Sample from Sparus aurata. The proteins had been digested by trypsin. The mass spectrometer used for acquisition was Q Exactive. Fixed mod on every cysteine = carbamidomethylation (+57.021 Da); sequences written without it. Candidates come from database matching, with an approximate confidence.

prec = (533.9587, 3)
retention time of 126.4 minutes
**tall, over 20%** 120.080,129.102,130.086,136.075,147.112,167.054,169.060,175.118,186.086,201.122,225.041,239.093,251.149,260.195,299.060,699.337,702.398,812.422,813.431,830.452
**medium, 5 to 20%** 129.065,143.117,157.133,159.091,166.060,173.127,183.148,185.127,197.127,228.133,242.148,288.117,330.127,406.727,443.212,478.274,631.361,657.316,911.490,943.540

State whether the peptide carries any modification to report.
Modifications to report: none.

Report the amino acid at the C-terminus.
K = lysine.

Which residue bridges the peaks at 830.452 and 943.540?
The spacing of 113.088 matches leucine or isoleucine (L/I), whose residue mass is 113.084.

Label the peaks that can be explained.
y1 (147.112) | y2 (260.195) | y5 (631.361) | y6 (702.398) | y7 (830.452) | y8 (943.540) | b2 (186.086) | b7 (657.316) | y1-H2O (129.102) | y1-NH3 (130.086) | y7-NH3 (813.431) | y7-H2O^2 (406.727) | b2-NH3 (169.060) | internal ATD (288.117) | internal AEE (330.127) | internal AEEI (443.212)

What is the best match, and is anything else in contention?
GQATDIAIQAEEILK
Probability: 0.99

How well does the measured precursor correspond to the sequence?
Taking 533.9578 as the calculated m/z, the error equals +1.7 ppm.

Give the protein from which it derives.
ATP-dependent Clp protease proteolytic subunit (CLPP, A0A671TYB9), residues 158 to 172.